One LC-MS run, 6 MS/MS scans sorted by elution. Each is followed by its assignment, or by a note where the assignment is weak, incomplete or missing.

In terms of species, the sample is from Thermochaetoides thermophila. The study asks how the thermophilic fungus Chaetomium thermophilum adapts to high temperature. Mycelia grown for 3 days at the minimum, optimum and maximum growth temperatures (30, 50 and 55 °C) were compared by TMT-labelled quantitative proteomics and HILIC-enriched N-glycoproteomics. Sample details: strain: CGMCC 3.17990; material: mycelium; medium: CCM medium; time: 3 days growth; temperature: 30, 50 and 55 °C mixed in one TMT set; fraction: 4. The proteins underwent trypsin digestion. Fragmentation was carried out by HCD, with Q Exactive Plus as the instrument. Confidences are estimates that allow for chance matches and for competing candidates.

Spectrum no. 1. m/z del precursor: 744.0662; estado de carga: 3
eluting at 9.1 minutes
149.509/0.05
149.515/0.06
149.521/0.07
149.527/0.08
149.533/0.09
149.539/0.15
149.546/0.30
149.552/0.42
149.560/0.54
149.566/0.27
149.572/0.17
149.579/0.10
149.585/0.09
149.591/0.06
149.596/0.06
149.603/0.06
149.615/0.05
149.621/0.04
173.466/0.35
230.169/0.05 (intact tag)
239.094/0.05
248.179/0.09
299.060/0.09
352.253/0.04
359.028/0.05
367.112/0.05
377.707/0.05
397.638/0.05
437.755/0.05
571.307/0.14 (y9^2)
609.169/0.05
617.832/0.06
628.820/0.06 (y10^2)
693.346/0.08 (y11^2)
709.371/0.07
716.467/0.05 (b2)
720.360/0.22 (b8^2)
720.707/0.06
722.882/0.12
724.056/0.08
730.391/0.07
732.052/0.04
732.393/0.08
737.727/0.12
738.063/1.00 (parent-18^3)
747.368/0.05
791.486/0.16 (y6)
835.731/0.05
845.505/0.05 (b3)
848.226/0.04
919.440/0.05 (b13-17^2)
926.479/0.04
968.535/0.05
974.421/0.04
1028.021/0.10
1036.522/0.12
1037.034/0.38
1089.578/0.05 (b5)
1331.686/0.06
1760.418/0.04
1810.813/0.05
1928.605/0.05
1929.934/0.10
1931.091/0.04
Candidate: [+229.1629]-K[+229.1629]EEEDRGDISGSAK[+229.1629] plus a sodium ion in place of a proton (+21.982 Da), site not determined 40%

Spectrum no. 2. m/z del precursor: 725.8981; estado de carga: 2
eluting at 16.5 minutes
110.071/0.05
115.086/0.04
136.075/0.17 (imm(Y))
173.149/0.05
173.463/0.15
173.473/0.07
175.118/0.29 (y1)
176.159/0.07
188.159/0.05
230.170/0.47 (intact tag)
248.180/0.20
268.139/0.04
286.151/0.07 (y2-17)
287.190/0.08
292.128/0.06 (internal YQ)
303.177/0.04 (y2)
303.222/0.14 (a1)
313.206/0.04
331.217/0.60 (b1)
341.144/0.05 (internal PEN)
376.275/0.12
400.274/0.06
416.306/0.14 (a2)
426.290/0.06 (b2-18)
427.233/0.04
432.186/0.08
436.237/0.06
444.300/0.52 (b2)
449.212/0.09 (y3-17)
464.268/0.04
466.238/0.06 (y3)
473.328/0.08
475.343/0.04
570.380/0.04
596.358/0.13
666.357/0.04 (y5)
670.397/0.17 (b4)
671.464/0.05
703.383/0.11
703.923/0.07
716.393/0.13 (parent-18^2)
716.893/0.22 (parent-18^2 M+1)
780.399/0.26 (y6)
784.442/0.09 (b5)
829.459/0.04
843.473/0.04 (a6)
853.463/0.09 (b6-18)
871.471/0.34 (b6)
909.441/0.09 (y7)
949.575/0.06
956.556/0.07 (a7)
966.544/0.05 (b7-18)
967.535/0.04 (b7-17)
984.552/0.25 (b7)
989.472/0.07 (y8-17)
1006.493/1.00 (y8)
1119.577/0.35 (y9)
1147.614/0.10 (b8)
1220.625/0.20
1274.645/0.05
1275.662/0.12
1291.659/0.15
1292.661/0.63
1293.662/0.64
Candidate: [+229.1629]-TLPENSIYQR at M+1 99%
Chemical formula: C61[13C]4H105N16[15N]O20
Share of listed intensity explained: 63%
Species: Chaetomium thermophilum
Residues whose order the peaks leave open: none

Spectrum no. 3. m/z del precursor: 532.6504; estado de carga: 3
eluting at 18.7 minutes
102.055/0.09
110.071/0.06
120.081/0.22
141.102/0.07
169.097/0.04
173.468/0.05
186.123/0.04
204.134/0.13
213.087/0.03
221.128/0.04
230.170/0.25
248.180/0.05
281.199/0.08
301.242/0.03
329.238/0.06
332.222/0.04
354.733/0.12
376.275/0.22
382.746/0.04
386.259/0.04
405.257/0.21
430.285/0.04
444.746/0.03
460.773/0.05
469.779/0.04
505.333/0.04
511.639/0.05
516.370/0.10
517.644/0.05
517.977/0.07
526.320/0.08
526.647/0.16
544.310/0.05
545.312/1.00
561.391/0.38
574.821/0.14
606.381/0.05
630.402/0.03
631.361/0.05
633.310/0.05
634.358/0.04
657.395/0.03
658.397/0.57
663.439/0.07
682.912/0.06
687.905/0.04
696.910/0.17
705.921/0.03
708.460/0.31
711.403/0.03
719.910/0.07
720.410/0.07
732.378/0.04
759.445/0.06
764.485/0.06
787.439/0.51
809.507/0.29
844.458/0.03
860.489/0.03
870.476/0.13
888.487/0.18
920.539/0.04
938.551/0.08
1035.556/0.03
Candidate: no confident match

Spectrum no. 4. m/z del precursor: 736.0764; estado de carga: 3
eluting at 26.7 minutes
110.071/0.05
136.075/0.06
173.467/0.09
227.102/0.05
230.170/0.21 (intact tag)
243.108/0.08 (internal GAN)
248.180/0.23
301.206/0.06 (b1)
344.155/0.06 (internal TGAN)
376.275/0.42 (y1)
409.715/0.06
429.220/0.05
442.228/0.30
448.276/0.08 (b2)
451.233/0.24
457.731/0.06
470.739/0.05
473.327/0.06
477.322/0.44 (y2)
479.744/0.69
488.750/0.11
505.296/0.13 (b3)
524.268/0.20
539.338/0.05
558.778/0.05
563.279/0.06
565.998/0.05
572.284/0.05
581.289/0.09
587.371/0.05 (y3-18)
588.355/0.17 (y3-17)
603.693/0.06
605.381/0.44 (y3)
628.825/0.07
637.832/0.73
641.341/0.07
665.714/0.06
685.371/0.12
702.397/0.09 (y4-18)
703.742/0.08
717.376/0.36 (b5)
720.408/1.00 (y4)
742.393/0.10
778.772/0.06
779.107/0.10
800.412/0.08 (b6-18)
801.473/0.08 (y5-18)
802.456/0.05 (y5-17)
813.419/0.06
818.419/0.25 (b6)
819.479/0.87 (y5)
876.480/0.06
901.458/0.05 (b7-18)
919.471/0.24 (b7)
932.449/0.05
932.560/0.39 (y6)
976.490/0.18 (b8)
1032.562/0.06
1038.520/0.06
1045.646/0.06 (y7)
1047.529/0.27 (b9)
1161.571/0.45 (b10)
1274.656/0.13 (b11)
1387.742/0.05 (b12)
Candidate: [+229.1629]-AFGPDTTGANLLVDQTK[+229.1629] 99%
Chemical formula: C92[13C]8H162N22[15N]2O31
Share of listed intensity explained: 61%
Species: Chaetomium thermophilum
Peptide ends: one end was not made by the enzyme
Residues whose order the peaks leave open: P4-D5

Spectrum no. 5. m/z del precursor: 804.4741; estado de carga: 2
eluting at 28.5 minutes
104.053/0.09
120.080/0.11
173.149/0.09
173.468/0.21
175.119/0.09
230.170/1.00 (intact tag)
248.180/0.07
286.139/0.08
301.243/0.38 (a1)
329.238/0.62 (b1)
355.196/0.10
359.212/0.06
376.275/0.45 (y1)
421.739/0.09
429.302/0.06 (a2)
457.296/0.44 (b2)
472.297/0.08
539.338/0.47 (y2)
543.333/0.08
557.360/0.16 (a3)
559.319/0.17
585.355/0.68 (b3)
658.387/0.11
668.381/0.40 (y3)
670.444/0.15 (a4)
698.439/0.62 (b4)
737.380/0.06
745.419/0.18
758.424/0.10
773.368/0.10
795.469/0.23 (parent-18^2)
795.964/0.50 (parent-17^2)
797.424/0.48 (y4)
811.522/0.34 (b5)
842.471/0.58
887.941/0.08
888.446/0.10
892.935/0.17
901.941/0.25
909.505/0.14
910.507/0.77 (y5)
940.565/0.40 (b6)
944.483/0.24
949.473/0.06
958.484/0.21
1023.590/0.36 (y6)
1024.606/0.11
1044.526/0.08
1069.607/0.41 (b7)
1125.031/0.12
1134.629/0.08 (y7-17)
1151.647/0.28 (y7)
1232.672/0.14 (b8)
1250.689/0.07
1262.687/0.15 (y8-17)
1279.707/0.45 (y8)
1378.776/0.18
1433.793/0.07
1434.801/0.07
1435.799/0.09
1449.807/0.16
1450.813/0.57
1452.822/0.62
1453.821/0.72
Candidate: [+229.1629]-VQQILQ[+0.9840]EYK[+229.1629] 99%
Chemical formula: C68[13C]8H124N14[15N]2O21
Share of listed intensity explained: 60%
Species: Chaetomium thermophilum
Residues whose order the peaks leave open: none

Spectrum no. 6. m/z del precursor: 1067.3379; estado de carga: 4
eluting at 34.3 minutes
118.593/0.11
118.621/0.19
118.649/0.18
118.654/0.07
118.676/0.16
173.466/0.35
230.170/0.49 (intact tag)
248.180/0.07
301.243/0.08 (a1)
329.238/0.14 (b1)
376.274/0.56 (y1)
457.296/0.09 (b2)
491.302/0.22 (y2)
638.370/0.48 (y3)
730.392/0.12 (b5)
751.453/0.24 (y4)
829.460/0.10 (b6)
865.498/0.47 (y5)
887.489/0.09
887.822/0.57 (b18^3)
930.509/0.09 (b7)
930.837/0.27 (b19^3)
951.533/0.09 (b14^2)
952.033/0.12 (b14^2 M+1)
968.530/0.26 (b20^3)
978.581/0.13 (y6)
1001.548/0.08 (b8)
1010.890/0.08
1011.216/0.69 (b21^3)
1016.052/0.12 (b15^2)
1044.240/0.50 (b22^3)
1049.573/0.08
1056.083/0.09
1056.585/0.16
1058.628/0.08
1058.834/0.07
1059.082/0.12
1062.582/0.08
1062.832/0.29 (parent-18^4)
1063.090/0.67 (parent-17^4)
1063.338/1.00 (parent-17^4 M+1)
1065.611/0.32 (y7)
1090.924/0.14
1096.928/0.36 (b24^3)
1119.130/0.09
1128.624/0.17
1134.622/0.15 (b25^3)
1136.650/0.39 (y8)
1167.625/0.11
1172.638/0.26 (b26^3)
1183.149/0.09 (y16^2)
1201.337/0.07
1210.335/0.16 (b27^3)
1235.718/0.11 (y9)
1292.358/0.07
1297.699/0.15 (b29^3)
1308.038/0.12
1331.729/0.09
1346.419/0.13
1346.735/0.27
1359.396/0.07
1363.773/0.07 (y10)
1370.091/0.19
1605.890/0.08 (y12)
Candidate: [+229.1629]-VQSGEVTATAEEIK[+229.1629]EK[+229.1629]TD[+57.0215]ELQVASLNLFDK[+229.1629] 40% / [+229.1629]-VQSGEVTATAEEIK[+229.1629]EK[+229.1629]TDE[+57.0215]LQVASLNLFDK[+229.1629] 25% / [+229.1629]-VQSGEVTATAEEIK[+229.1629]E[+57.0215]K[+229.1629]TDELQVASLNLFDK[+229.1629] 5%